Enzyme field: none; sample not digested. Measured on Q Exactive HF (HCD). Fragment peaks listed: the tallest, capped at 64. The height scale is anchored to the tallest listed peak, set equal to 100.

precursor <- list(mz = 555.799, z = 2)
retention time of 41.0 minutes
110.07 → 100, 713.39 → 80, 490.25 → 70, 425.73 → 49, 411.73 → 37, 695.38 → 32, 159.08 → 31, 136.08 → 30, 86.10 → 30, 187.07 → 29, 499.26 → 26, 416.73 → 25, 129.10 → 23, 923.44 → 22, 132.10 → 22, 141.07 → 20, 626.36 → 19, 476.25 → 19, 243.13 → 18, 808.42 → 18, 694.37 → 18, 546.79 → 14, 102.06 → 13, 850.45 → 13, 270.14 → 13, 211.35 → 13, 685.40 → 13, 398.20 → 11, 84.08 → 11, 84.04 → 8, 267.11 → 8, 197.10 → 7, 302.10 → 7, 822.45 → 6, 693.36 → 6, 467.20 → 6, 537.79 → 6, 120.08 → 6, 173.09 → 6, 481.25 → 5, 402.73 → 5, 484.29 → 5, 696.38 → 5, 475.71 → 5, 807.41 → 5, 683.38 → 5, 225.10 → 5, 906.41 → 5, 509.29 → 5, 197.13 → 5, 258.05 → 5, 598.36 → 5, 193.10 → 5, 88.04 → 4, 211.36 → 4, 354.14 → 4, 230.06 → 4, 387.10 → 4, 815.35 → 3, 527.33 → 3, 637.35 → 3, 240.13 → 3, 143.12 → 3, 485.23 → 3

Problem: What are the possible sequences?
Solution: REVVAASHEL 99%

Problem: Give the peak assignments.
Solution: {"Imm-E-18": 84.04, "Imm-L/I": 86.10, "Imm-E": 102.06, "Imm-H": 110.07, "y1": 132.10, "internal AS-18": 141.07, "internal AS": 159.08, "internal SH-28": 197.10, "internal SH": 225.10, "y2-18": 243.13, "internal HE": 267.11, "internal SHE": 354.14, "y3": 398.20, "b8-18^2+": 416.73, "b8^2+": 425.73, "b9-18^2+": 481.25, "b4": 484.29, "y4": 485.23, "b9^2+": 490.25, "precursor-18^2+": 546.79, "a6": 598.36, "b6": 626.36, "a7": 685.40, "b7-18": 695.38, "b7": 713.39, "a8": 822.45, "b8": 850.45}

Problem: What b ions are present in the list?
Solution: b4, b6, b7, b8 and b9.